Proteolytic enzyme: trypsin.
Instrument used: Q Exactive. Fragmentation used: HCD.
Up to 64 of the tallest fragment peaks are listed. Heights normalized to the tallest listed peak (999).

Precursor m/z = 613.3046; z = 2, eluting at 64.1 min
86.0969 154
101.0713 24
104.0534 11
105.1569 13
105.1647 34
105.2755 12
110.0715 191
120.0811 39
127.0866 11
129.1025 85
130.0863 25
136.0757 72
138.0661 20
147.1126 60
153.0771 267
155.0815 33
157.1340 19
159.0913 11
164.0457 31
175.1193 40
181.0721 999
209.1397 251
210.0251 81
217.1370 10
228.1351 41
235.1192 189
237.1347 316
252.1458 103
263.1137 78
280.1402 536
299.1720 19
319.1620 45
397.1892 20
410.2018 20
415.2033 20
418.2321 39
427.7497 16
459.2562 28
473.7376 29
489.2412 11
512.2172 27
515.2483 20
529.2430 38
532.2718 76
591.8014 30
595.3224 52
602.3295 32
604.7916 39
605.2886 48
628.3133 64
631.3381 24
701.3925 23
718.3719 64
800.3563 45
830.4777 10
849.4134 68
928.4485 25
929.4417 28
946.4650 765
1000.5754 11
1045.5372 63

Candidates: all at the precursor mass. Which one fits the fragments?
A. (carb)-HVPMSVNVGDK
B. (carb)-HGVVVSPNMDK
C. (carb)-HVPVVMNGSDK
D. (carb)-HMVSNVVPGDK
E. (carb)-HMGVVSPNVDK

(carb)-HVPMSVNVGDK, option A.

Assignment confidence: strong
Peak labels: y1 = 147.1126, y3 = 319.1620, y4 = 418.2321, y5 = 532.2718, y6 = 631.3381, y7 = 718.3719, y8 = 849.4134, y9 = 946.4650, y9²⁺ = 473.7376, y10 = 1045.5372, b1 = 181.0721, b2 = 280.1402, y1-H2O = 129.1025, y1-NH3 = 130.0863, y5-NH3 = 515.2483, y9-H2O = 928.4485, y9-NH3 = 929.4417, a1 = 153.0771, a2 = 252.1458, precursor-NH3²⁺ = 604.7916, int(VPMS) = 415.2033, int(PMSVN) = 529.2430, int(PMSVNV) = 628.3133, imm M = 104.0534, imm H = 110.0715, precursor-NH3²⁺ isotope = 605.2886